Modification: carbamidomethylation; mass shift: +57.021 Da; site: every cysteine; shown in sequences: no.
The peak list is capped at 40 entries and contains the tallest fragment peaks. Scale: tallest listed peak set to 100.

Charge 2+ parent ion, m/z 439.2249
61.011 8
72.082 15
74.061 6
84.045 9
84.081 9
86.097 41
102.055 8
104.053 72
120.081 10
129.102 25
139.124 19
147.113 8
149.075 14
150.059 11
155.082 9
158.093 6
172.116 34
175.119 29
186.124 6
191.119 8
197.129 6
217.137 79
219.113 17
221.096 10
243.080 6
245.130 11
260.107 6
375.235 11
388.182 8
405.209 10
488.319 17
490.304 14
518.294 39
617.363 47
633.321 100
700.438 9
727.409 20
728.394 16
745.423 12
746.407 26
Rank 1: MIDITER
Est. probability: 0.99
Runners-up: none
Molecular formula: C36H64N10O13S | Error: -2.6 ppm | Bond coverage: 5 of 6 | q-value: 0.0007 | Order not shown by the fragments: T5-E6
Annotation: imm T at 74.061; imm E-H2O at 84.045; imm L/I at 86.097; imm E at 102.055; imm M at 104.053; y1-NH3+ at 158.093; y1+ at 175.119; a2+ at 217.137; b2+ at 245.130; y3-NH3+ at 388.182; y3+ at 405.209; y4+ at 518.294; y5+ at 633.321; y6-H2O+ at 728.394; y6+ at 746.407
Likely interfering peptide: MQELTVR, charge 2, m/z 438.73; its peaks: b2+ at 260.107; y3+ at 375.235; y4+ at 488.319; y5+ at 617.363; y6+ at 745.423

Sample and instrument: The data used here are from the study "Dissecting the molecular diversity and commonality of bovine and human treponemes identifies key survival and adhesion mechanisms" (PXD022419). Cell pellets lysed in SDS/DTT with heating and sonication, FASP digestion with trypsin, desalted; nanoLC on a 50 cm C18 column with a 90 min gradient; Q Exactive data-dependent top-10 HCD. Sample details: organism: Treponema phagedenis; material: cell pellet. Protease: trypsin. Analysis was carried out on Q Exactive.